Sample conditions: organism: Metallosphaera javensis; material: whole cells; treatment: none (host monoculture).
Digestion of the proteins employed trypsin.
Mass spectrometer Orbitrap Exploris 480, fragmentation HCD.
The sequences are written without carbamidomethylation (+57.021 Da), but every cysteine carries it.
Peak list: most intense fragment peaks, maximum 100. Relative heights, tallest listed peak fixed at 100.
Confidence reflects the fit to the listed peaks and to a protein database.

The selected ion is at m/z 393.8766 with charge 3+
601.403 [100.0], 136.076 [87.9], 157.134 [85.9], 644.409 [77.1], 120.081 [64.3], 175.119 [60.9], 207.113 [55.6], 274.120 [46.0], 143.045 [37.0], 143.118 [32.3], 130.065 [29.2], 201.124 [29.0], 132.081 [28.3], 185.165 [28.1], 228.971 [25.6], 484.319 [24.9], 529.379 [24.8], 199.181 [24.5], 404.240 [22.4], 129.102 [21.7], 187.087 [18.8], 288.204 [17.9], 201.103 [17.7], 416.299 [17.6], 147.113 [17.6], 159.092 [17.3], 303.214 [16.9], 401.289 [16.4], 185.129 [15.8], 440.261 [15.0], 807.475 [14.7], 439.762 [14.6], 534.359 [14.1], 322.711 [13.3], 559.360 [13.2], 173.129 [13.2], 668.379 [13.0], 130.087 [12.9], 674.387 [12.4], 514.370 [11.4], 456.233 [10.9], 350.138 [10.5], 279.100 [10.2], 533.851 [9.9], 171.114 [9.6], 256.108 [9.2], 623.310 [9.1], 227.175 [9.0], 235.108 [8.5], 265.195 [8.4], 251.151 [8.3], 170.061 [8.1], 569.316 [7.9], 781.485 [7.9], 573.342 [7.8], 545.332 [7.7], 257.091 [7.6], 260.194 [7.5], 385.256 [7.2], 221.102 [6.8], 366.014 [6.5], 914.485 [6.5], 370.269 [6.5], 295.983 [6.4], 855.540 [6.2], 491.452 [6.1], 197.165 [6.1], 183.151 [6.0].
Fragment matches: y1 175.119 | y2 303.214 | y3 416.299 | y4 529.379 | y4^2 265.195 | y5 644.409 | y5^2 322.711 | y6 807.475 | y6^2 404.240 | y7^2 439.762 | a2 274.120 | immonium Y 136.076 | immonium W 159.092 | y7^2 iso1 440.261
Assignment: DWAYDLIKR
Certainty: 0.99
Alternatives: none
Elemental formula: C55H82N14O15
Error: -0.4 ppm
Observed mass: 1178.608 Da
Residues whose order the peaks leave open: D1-W2